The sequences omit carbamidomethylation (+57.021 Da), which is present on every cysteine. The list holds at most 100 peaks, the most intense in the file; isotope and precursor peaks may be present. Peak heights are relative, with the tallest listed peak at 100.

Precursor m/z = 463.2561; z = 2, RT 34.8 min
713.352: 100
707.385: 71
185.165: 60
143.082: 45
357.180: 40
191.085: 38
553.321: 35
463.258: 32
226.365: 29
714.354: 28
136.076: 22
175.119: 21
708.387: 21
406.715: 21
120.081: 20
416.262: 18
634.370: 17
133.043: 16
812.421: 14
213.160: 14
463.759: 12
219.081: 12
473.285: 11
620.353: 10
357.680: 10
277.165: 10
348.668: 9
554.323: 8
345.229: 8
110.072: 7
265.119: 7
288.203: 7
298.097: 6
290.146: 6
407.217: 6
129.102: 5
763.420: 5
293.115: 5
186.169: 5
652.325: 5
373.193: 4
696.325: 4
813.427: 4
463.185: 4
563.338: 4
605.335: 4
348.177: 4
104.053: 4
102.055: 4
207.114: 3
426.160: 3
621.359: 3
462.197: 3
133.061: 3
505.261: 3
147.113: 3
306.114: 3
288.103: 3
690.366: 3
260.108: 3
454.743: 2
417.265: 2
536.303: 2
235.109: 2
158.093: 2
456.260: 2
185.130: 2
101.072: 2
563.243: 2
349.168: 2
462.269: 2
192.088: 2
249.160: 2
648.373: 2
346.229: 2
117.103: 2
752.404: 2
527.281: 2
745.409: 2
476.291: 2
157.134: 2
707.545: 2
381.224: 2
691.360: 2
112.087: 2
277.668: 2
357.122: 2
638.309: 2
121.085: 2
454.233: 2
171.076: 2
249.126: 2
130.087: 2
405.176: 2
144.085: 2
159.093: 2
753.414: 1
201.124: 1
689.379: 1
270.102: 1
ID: LVCHQIR 99%
Modified residues: only the fixed ones | Calculated monoisotopic mass: 924.4964 Da | Error: +1.4 ppm | Cleavages seen: 6 of 6 | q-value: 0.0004 | From protein: Unconventional myosin-Ib (MYO1B, O43795) | Location: 611-617 | Precursor neutral mass: 924.498 Da
Fragment ions: 101.072 -> imm(Q); 110.072 -> imm(H); 112.087 -> imm(R-NH3); 133.043 -> imm(C(cam)); 158.093 -> y1-NH3; 175.119 -> y1; 185.165 -> a2; 186.169 -> a2 13C; 213.160 -> b2; 260.108 -> VC internal; 270.102 -> CH-CO internal; 277.165 -> y4++; 277.668 -> y4++ 13C; 288.203 -> y2; 298.097 -> CH internal; 348.668 -> y5-NH3++; 349.168 -> y5-NH3++ 13C; 357.180 -> y5++; 357.680 -> y5++ 13C; 373.193 -> b3; 406.715 -> y6++; 407.217 -> y6++ 13C; 416.262 -> y3; 417.265 -> y3 13C; 426.160 -> CHQ internal; 454.743 -> precursor-NH3++; 463.258 -> precursor++; 463.759 -> precursor++ 13C; 553.321 -> y4; 554.323 -> y4 13C; 638.309 -> b5; 696.325 -> y5-NH3; 713.352 -> y5; 714.354 -> y5 13C; 812.421 -> y6; 813.427 -> y6 13C

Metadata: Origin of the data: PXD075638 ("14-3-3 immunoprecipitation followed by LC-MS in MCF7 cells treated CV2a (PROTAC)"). This one is from Homo sapiens. Pan-14-3-3 antibody immunoprecipitation from 1 mg lysate on protein A/G magnetic beads, on-bead trypsin digestion, C18 desalting; nanoLC C18 50 cm, 68 min gradient, Orbitrap Exploris 480, DDA HCD positive mode. Recorded for this sample: strain: MCF7; material: cells; extract: pan-14-3-3 immunoprecipitation. The sample was digested using trypsin. Instrument: Orbitrap Exploris 480 (fragmentation by HCD).